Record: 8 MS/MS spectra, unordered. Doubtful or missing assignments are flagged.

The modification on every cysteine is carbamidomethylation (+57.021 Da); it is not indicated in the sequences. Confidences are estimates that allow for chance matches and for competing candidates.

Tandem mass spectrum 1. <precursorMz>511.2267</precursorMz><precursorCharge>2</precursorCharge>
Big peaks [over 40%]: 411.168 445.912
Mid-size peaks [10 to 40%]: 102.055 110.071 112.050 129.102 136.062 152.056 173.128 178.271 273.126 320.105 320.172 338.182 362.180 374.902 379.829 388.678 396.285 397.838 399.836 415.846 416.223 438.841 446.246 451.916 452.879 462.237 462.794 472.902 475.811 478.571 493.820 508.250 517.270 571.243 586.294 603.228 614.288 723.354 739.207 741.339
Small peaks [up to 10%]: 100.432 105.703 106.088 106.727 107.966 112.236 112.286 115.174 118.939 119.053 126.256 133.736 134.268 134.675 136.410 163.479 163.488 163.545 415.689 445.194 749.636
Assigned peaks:
* 416.223 = y4
* 517.270 = y5 +T
* 411.168 = y7^2 +HS[+79.9663]
* 338.182 = b3 +SLH
* 586.294 = y6-H3PO4
* 723.354 = y7-H3PO4
* 362.180 = y7-H3PO4^2
* 320.172 = b3-H2O
* 508.250 = b5-H3PO4
* 173.128 = a2
* 462.237 = precursor-H3PO4^2
* 110.071 = imm. H
Call: SLHS[+79.9663]TPSGR
Posterior probability: 95%
Alternative assignments: SLHST[+79.9663]PSGR (confidence 5%)
Same sequence; the site is what is uncertain.
Calculated monoisotopic mass: 1020.4390 Da
Mass error: -0.1 ppm
Precursor neutral mass: 1020.439 Da

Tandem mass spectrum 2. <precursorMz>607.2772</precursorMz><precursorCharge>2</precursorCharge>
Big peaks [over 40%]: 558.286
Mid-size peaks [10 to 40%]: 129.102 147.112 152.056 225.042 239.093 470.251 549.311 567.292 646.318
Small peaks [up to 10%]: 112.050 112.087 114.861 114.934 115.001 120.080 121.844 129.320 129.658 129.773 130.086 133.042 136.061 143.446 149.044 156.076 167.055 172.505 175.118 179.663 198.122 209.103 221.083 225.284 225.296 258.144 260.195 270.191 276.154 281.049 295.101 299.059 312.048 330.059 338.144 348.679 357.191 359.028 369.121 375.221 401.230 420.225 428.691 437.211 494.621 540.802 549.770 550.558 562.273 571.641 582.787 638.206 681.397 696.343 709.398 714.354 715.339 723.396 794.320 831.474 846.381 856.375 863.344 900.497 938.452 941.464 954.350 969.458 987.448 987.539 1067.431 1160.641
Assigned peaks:
* 147.112 = y1 +K
* 260.195 = y2 +L
* 420.225 = y3 +C
* 646.318 = y5 +PE
* 270.191 = b2 +RI
* 401.230 = b3 +M
* 794.320 = b6 +S[+79.9663]PE
* 954.350 = b7 +C
* 1067.431 = b8 +L
* 129.102 = y1-H2O
* 130.086 = y1-NH3
* 715.339 = y6-H3PO4
* 846.381 = y7-H3PO4
* 470.251 = b4-H3PO4
* 696.343 = b6-H3PO4
* 348.679 = b6-H3PO4^2
* 856.375 = b7-H3PO4
* 428.691 = b7-H3PO4^2
* 969.458 = b8-H3PO4
* 558.286 = precursor-H3PO4^2
* 112.087 = imm. R-NH3
* 133.042 = imm. C(cam)
Call: RIMS[+79.9663]PECLK
Posterior probability: 99%
Alternative assignments: -
Calculated monoisotopic mass: 1212.5396 Da
Mass error: +0.2 ppm
Precursor neutral mass: 1212.540 Da

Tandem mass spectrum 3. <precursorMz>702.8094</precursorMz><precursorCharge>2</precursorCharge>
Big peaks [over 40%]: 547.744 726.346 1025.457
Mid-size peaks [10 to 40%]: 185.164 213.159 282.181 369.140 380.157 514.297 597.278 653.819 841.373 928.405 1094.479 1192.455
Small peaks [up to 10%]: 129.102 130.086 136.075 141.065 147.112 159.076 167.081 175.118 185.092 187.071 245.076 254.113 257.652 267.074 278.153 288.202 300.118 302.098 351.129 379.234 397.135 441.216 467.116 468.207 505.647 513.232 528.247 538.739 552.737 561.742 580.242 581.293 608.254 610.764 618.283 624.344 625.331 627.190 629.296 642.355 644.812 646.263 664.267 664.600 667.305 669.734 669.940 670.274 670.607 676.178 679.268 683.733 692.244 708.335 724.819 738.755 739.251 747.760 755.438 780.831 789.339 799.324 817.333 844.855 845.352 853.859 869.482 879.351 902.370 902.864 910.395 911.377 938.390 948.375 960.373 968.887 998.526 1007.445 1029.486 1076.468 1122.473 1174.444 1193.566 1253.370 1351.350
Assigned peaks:
* 147.112 = y1 +K
* 278.153 = y2 +M
* 441.216 = y3 +Y
* 528.247 = y4 +S
* 629.296 = y5 +T
* 726.346 = y6 +P
* 841.373 = y7 +D
* 928.405 = y8 +S
* 1025.457 = y9 +P
* 513.232 = y9^2
* 1192.455 = y10 +S[+79.9663]
* 646.263 = y11^2 +V
* 213.159 = b2 +LV
* 380.157 = b3 +S[+79.9663]
* 679.268 = b6 +PSD
* 129.102 = y1-H2O
* 130.086 = y1-NH3
* 708.335 = y6-H2O
* 910.395 = y8-H2O
* 911.377 = y8-NH3
* 1007.445 = y9-H2O
* 1094.479 = y10-H3PO4
* 1174.444 = y10-H2O
* 547.744 = y10-H3PO4^2
* 597.278 = y11-H3PO4^2
* 282.181 = b3-H3PO4
* 379.234 = b4-H3PO4
* 581.293 = b6-H3PO4
* 1029.486 = b10-H3PO4
* 185.164 = a2
* 653.819 = precursor-H3PO4^2
* 167.081 = internal-PS-H2O
* 185.092 = internal-PS
* 267.074 = internal-VS[+79.9663]
* 300.118 = internal-PSD
* 467.116 = internal-S[+79.9663]PSD
* 580.242 = internal-PTSYM
* 136.075 = imm. Y
Call: LVS[+79.9663]PSDPTSYMK
Posterior probability: 99%
Alternative assignments: -
Calculated monoisotopic mass: 1403.6044 Da
Mass error: -0.1 ppm
Precursor neutral mass: 1403.604 Da

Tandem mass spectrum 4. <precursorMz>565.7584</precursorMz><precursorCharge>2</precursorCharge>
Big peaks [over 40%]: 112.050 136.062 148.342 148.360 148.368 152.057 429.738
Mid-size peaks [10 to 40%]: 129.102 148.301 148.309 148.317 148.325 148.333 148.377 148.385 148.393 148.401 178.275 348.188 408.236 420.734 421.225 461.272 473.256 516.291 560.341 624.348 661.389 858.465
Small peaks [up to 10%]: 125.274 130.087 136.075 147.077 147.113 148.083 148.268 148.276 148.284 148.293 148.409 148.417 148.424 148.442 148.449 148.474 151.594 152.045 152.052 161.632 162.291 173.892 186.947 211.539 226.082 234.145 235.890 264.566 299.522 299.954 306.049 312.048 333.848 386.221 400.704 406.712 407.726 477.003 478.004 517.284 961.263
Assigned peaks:
* 147.113 = y1 +K
* 234.145 = y2 +S
* 348.188 = y3 +N
* 461.272 = y4 +I
* 560.341 = y5 +V
* 661.389 = y6 +T
* 129.102 = y1-H2O
* 130.087 = y1-NH3
* 386.221 = y7-H2O^2
* 858.465 = y8-H3PO4
* 429.738 = y8-H3PO4^2
* 473.256 = y9-H3PO4^2
* 147.077 = a2
Call: SSS[+79.9663]QTVINSK
Posterior probability: 80%
Alternative assignments: SS[+79.9663]SQTVINSK (confidence 10%)
Same sequence; the site is what is uncertain.
Precursor neutral mass: 1129.502 Da

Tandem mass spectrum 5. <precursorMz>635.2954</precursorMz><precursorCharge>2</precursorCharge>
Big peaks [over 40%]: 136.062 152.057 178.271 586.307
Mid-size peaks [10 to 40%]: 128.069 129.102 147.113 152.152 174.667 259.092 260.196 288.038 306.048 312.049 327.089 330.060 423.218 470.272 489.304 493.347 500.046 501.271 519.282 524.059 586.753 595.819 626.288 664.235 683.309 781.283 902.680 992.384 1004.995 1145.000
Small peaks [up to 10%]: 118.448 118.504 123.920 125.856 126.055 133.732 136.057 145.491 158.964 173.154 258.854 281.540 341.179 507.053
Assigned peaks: nothing assigned
Call: not identified
Precursor neutral mass: 1268.576 Da

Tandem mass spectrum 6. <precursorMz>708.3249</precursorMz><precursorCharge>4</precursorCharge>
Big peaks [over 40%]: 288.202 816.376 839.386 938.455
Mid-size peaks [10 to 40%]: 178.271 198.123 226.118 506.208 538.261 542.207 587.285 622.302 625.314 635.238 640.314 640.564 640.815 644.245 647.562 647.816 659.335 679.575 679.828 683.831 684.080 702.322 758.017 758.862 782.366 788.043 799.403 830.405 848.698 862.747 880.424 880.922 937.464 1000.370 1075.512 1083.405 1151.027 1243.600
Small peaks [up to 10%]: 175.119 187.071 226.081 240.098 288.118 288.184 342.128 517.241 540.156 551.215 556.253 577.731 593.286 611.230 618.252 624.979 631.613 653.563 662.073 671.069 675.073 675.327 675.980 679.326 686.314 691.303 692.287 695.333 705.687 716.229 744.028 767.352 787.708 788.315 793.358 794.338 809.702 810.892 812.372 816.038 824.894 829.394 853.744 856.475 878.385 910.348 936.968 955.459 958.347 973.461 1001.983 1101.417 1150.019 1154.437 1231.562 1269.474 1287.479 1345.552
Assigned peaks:
* 175.119 = y1 +R
* 288.202 = y2 +L
* 695.333 = y5 +YED
* 782.366 = y6 +S
* 839.386 = y7 +G
* 938.455 = y8 +V
* 1075.512 = y9 +H
* 538.261 = y9^2
* 1243.600 = y11 +PA
* 622.302 = y11^2
* 702.322 = y12^2 +C
* 758.862 = y13^2 +I
* 816.376 = y14^2 +D
* 880.424 = y15^2 +K
* 587.285 = y15^3
* 936.968 = y16^2 +I
* 624.979 = y16^3
* 705.687 = y18^3 +LE
* 744.028 = y19^3 +D
* 787.708 = y20^3 +M
* 830.405 = y21^3 +K
* 716.229 = b6
* 958.347 = b8 +LE
* 794.338 = b13^2
* 878.385 = b15^2 +PA
* 631.613 = b16^3 +H
* 618.252 = b6-H3PO4
* 973.461 = b9-H3PO4
* 829.394 = b15-H3PO4^2
* 683.831 = precursor-H3PO4^4
* 517.241 = internal-KDIC
* 625.314 = y16^3 isotope
* 684.080 = precursor-H3PO4^4 isotope
* 788.043 = y20^3 isotope
* 880.922 = y15^2 isotope
* 937.464 = y16^2 isotope
Call: S[+79.9663]SSKMDLEIKDICPAHVGSYEDLR
Posterior probability: 35%
Alternative assignments: SS[+79.9663]SKMDLEIKDICPAHVGSYEDLR (confidence 35%); SSS[+79.9663]KMDLEIKDICPAHVGSYEDLR (confidence 30%)
Same sequence; the site is what is uncertain.
Precursor neutral mass: 2829.270 Da

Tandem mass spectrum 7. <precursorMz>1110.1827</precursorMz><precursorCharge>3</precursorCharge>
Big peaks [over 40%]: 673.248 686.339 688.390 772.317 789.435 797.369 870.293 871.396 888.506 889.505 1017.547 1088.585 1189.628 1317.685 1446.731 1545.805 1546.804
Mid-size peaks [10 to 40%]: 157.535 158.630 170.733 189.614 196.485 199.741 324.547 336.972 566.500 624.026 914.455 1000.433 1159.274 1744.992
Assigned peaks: nothing assigned
Call: unknown
Precursor neutral mass: 3327.526 Da

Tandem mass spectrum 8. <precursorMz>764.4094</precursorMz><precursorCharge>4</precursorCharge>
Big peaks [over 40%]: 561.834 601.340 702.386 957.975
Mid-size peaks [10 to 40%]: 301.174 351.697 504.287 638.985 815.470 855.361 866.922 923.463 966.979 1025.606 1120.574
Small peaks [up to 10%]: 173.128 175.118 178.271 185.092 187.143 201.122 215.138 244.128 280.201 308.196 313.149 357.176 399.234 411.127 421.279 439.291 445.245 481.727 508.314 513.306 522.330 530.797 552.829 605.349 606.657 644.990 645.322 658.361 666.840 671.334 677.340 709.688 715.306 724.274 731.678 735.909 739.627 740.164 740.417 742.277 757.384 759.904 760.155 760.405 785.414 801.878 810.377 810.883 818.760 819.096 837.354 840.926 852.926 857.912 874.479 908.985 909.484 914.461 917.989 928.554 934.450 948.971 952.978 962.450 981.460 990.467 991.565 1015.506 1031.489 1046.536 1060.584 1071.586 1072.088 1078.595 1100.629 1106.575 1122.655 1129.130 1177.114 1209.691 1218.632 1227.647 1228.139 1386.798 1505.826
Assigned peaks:
* 175.118 = y1 +R
* 504.287 = y5
* 601.340 = y6 +P
* 301.174 = y6^2
* 702.386 = y7 +T
* 351.697 = y7^2
* 815.470 = y8 +L
* 928.554 = y9 +I
* 1025.606 = y10 +P
* 513.306 = y10^2
* 1122.655 = y11 +P
* 561.834 = y11^2
* 1209.691 = y12 +S
* 605.349 = y12^2
* 1100.629 = y21^2
* 244.128 = b2 +KD
* 411.127 = b3 +S[+79.9663]
* 742.277 = b6 +PSF
* 855.361 = b7 +L
* 810.377 = b14^2
* 866.922 = b15^2 +I
* 923.463 = b16^2 +I
* 966.979 = b17^2 +S
* 644.990 = b17^3
* 1015.506 = b18^2 +P
* 677.340 = b18^3
* 709.688 = b19^3 +P
* 1120.574 = b20^2 +I
* 1177.114 = b21^2 +L
* 1227.647 = b22^2 +T
* 818.760 = b22^3
* 399.234 = y8-H2O^2
* 552.829 = y11-H2O^2
* 313.149 = b3-H3PO4
* 724.274 = b6-H2O
* 757.384 = b7-H3PO4
* 837.354 = b7-H2O
* 857.912 = b15-H2O^2
* 874.479 = b16-H3PO4^2
* 914.461 = b16-H2O^2
* 917.989 = b17-H3PO4^2
* 957.975 = b17-H2O^2
* 1071.586 = b20-H3PO4^2
* 1218.632 = b22-H2O^2
* 759.904 = precursor-H2O^4
* 760.155 = precursor-NH3^4
* 173.128 = internal-IS-CO
* 185.092 = internal-PS
* 187.143 = internal-TI-CO
* 201.122 = internal-IS
* 215.138 = internal-TI
* 308.196 = internal-PPI
* 421.279 = internal-PPIL
* 445.245 = internal-PSFL
* 522.330 = internal-PPILT
* 645.322 = b17^3 isotope
* 760.405 = precursor-NH3^4 isotope
* 810.883 = b14^2 isotope
* 819.096 = b22^3 isotope
* 1072.088 = b20-H3PO4^2 isotope
* 1228.139 = b22^2 isotope
Call: KDS[+79.9663]PSFLPGQQRPTIISPPILTPGGSKR
Posterior probability: 98%
Alternative assignments: -
Calculated monoisotopic mass: 3053.6063 Da
Mass error: +0.7 ppm
Precursor neutral mass: 3053.608 Da

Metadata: The study covers Saccharomyces cerevisiae and Homo sapiens. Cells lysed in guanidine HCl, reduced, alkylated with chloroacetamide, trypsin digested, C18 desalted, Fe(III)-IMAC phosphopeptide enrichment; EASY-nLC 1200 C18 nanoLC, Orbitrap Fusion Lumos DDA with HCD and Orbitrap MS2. The peptides were measured on Orbitrap Fusion Lumos.